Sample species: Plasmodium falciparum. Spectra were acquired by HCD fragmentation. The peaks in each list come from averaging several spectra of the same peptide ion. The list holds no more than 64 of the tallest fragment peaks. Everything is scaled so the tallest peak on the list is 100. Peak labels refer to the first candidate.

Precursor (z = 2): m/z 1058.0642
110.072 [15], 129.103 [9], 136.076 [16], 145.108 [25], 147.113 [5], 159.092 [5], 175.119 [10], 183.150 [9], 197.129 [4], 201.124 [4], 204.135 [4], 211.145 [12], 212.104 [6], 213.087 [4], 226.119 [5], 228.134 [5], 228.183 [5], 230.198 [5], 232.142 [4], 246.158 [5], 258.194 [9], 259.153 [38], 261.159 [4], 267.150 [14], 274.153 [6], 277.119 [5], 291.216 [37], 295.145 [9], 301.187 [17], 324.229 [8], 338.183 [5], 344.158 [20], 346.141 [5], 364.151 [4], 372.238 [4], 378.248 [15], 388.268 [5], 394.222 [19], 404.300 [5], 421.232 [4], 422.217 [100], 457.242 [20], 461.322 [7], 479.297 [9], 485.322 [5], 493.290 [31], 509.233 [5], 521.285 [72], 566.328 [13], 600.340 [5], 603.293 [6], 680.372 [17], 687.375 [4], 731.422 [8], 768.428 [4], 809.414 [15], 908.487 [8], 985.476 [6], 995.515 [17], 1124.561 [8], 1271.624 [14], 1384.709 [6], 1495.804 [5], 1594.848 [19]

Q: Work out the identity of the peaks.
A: 291.22 -> y1 +K(+144.10); 378.25 -> y2 +S; 479.30 -> y3 +T; 566.33 -> y4 +S; 680.37 -> y5 +N; 809.41 -> y6 +E; 908.49 -> y7 +V; 995.52 -> y8 +S; 1124.56 -> y9 +E; 1271.62 -> y10 +F; 1384.71 -> y11 +I; 1594.85 -> y13 +PI; 259.15 -> b1 +(+144.10)-N; 422.22 -> b2 +Y; 521.29 -> b3 +V; 731.42 -> b5 +PI; 394.22 -> a2; 493.29 -> a3; 183.15 -> internal PI-CO; 197.13 -> internal VP; 211.15 -> internal PI; 261.16 -> internal IF; 277.12 -> internal FE; 324.23 -> internal PII; 346.14 -> internal FES-H2O; 364.15 -> internal FES; 600.34 -> internal PIIFE; 687.38 -> internal PIIFES; 136.08 -> imm. Y; 145.11 -> tag ion

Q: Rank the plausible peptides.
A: (+144.10)-NYVPIIFESVENSTSK(+144.10)
Reliability: confident, 99%

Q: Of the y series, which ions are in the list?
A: y1, y2, y3, y4, y5, y6, y7, y8, y9, y10, y11 and y13.

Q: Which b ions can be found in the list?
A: b1, b2, b3 and b5.

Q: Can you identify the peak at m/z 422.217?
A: m/z 422.217 is labelled b2, which refers to the first 2 residues (NY), charge 1+.